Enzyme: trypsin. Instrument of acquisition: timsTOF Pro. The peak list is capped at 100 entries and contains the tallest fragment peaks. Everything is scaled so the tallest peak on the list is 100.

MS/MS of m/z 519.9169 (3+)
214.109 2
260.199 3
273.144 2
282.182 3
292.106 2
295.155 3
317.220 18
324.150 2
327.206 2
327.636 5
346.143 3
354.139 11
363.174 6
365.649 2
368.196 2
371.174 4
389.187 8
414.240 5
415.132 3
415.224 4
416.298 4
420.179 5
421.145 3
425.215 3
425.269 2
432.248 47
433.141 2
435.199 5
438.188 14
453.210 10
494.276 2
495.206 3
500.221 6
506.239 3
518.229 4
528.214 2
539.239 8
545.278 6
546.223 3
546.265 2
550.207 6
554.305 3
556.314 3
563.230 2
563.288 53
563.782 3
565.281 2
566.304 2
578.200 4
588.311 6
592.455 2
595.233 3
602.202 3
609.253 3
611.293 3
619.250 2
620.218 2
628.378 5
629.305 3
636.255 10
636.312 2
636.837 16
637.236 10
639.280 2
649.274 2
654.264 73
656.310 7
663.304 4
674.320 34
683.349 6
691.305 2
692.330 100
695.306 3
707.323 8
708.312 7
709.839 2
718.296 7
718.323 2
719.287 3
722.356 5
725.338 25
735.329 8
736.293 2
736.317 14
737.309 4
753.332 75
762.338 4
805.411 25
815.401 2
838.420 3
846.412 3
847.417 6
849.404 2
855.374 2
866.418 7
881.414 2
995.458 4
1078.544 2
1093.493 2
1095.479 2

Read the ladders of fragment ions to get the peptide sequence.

Neutral mass 1556.729 Da (precursor m/z 519.9169, 3+).

The y ions, taken from the C-terminus, build up from water plus a proton (19.018):
y2 260.199: +241.181 = maybe K + L/I; order not shown
y3 317.220: +57.021 = G
y4 432.248: +115.028 = perhaps D
y5 563.288: +131.040 = M
y6 692.330: +129.042 = E
y7 805.411: +113.081 = L/I
From the last y ion to the whole peptide (MH+): 752.33 = residues not identified by this step

b series (read from the N-terminus; start 1.007, a proton):
b ion 438.188: +437.181 = residues not identified by this step
b ion 539.239: +101.051 = T
b ion 654.264: +115.025 = D
b ion 753.332: +99.068 = V
b ion 866.418: +113.086 = L/I
b ion 995.458: +129.040 = E

That gives <437.181>TDVLEM<115.028>G<241.181>; these steps do not settle the rest. Leu and Ile weigh the same, so both are written L.

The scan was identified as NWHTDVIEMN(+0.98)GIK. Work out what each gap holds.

The gap of 437.181 is NWH, calculated 437.181.
The gap of 115.028 is N(+0.98), calculated 115.027.
The gap of 241.181 is IK, calculated 241.179.
Total: 1556.729 Da calculated, 1556.729 Da from the precursor.

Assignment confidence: secure, 99%
Ion assignments: {"692.330": "y(6)", "753.332": "b(6)", "654.264": "b(5)", "563.288": "y(5)", "432.248": "y(4)", "674.320": "y(6)-18", "725.338": "a(6)", "805.411": "y(7)", "317.220": "y(3)", "438.188": "b(3)", "354.139": "int(HTD)", "636.255": "b(5)-18", "637.236": "b(5)-17", "453.210": "int(HTDV)", "539.239": "b(4)", "735.329": "b(6)-18", "866.418": "b(7)", "420.179": "b(3)-18", "722.356": "y(12)^2+", "327.636": "b(5)^2+", "415.224": "y(4)-17", "995.458": "b(8)", "629.305": "y(11)^2+", "838.420": "a(7)", "260.199": "y(2)", "546.265": "y(5)-17", "736.293": "b(6)-17", "849.404": "b(7)-17", "433.141": "int(EMN(+0.98)G)"}